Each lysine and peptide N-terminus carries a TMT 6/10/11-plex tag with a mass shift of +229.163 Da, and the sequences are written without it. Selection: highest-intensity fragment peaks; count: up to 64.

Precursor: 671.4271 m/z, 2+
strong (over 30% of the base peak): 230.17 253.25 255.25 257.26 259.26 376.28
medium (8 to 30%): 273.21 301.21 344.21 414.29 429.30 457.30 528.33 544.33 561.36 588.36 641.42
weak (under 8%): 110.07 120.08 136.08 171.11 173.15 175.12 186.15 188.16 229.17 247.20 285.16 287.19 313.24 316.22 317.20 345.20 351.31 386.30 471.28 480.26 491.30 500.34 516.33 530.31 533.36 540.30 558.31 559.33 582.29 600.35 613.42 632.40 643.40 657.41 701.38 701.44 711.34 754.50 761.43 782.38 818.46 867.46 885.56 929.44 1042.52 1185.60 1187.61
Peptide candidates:
#1 NIALIPDK 99%
Chemical formula: C56[13C]8H110N12[15N]2O16; Error: -2.7 ppm; Intensity explained: 35%; Bonds covered: 7 of 7; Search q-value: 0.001; Order taken from the database: none
What each peak is: y1 376.28, y2 491.30, y3 588.36, y4 701.44, y6 885.56, b1 344.21, b2 457.30, b3 528.33, b4 641.42, b5 754.50, a1 316.22, a2 429.30, a3 500.34, a4 613.42, intact tag 230.17

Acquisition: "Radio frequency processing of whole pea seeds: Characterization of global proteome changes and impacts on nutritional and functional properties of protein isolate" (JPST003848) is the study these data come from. This one is from Lathyrus oleraceus subsp. oleraceus. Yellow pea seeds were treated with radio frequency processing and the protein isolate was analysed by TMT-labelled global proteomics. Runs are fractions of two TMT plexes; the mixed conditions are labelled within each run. Experimental condition: material: seed protein isolate. Cleaved with trypsin. Acquired on Q Exactive.